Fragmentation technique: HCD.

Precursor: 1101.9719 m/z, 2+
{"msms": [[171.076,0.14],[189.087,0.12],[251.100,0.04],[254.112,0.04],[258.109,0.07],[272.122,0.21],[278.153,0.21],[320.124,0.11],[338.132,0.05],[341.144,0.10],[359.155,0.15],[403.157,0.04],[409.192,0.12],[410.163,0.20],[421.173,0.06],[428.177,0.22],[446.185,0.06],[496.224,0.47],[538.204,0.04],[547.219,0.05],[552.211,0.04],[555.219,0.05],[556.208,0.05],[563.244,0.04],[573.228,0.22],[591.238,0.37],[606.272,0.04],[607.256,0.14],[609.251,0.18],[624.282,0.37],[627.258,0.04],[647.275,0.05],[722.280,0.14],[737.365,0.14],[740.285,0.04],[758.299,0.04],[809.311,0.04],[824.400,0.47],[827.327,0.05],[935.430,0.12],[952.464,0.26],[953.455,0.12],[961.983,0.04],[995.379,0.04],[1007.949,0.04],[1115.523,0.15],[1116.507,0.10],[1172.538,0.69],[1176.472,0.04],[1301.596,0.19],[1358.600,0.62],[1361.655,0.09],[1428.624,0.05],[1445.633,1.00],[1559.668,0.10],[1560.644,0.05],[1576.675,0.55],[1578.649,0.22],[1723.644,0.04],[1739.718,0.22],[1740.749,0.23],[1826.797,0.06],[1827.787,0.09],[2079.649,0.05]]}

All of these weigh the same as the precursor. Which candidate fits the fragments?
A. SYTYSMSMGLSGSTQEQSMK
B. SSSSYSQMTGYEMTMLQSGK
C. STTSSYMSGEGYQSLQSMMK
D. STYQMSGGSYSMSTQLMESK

STTSSYMSGEGYQSLQSMMK, listed as C. b and y ions matched to peaks: 2 for A, 0 for B, 17 for C and 2 for D.

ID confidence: 0.99
Explained peaks: [(278.153, "y2"), (409.192, "y3"), (496.224, "y4"), (624.282, "y5"), (737.365, "y6"), (824.400, "y7"), (952.464, "y8"), (1115.523, "y9"), (1172.538, "y10"), (1301.596, "y11"), (1358.600, "y12"), (1445.633, "y13"), (1576.675, "y14"), (1739.718, "y15"), (189.087, "b2"), (627.258, "b6"), (758.299, "b7"), (606.272, "y5-H2O"), (607.256, "y5-NH3"), (935.430, "y8-NH3"), (1428.624, "y13-NH3"), (1559.668, "y14-NH3"), (171.076, "b2-H2O"), (272.122, "b3-H2O"), (359.155, "b4-H2O"), (446.185, "b5-H2O"), (609.251, "b6-H2O"), (740.285, "b7-H2O"), (827.327, "b8-H2O"), (251.100, "internal SY"), (320.124, "internal SSY-H2O"), (338.132, "internal SSY")]